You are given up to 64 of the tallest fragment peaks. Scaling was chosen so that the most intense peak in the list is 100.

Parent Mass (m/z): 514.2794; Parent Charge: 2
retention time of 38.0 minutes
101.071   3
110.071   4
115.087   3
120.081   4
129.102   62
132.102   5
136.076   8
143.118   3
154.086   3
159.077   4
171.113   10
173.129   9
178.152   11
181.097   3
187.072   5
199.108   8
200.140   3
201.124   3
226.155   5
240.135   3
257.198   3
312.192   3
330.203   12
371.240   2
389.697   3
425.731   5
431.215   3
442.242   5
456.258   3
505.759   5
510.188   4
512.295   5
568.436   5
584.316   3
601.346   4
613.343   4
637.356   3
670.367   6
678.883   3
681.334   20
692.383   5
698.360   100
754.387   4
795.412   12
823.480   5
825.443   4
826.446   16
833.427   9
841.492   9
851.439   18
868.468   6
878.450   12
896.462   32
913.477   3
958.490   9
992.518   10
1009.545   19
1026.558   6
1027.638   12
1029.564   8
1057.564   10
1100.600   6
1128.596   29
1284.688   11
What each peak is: y1 +I at 132.10, y3 +PT at 330.20, y7 at 841.49, b2 +GE at 187.07, b4 +LR at 456.26, b5 +Q at 584.32, b6 +N at 698.36, b7 +P at 795.41, b8 +T at 896.46, y3-H2O at 312.19, y7-H2O at 823.48, b6-NH3 at 681.33, b7-NH3++ at 389.70, b8-H2O at 878.45, a2 at 159.08, a6 at 670.37, a8 at 868.47, int. LRQN at 512.30, immonium Q at 101.07
Shortlist:
1. GELRQNPTI [secure, 99%]
Modified residues: none; Formula: C43H74N14O15; Calculated mass: 1026.5458 Da; Error: -1.5 ppm; Share of listed intensity explained: 41%; Protein match: Cadherin-related family member 3 (CDHR3, Q6ZTQ4); Residues: 303-311; Measured neutral mass: 1026.544 Da

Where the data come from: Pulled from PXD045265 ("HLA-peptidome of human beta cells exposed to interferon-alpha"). The sample originates from Homo sapiens. Sample details: strain: ECN90 beta-cell line; material: pancreatic beta cells; treatment: interferon-alpha; fraction: even HPLC fractions pool. The workflow contained no protease digestion step. Measurements were performed with Q Exactive HF as the instrument.